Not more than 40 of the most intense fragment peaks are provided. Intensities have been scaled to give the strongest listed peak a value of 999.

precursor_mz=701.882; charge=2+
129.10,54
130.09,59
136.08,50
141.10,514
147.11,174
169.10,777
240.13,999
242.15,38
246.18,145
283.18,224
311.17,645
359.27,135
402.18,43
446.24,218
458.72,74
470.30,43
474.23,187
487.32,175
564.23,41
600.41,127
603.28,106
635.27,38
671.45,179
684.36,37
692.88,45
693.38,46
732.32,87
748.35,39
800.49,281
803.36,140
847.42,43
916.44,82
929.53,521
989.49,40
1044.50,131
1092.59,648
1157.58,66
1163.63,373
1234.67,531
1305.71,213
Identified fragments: [(147.11, "y1 +K"), (246.18, "y2 +V"), (359.27, "y3 +L"), (487.32, "y4 +Q"), (600.41, "y5 +L"), (671.45, "y6 +A"), (800.49, "y7 +E"), (929.53, "y8 +E"), (1092.59, "y9 +Y"), (1163.63, "y10 +A"), (1234.67, "y11 +A"), (1305.71, "y12 +A"), (169.10, "b2 +PA"), (240.13, "b3 +A"), (311.17, "b4 +A"), (474.23, "b5 +Y"), (603.28, "b6 +E"), (732.32, "b7 +E"), (803.36, "b8 +A"), (916.44, "b9 +L"), (1044.50, "b10 +Q"), (1157.58, "b11 +L"), (129.10, "y1-H2O"), (130.09, "y1-NH3"), (470.30, "y4-NH3"), (141.10, "a2"), (283.18, "a4"), (446.24, "a5"), (692.88, "p-H2O^2"), (242.15, "internal LQ"), (136.08, "imm Y"), (693.38, "p-H2O^2 13C")]
Call: PAAAYEEALQLVK
P(correct): 0.99
Alternatives: none close
Elemental formula: C64H103N15O20; Bonds covered: 12 of 12; Residues whose order the peaks leave open: none

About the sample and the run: Conditions of this sample: run type: standard. Fragmentation: HCD. Material: synthetic peptides.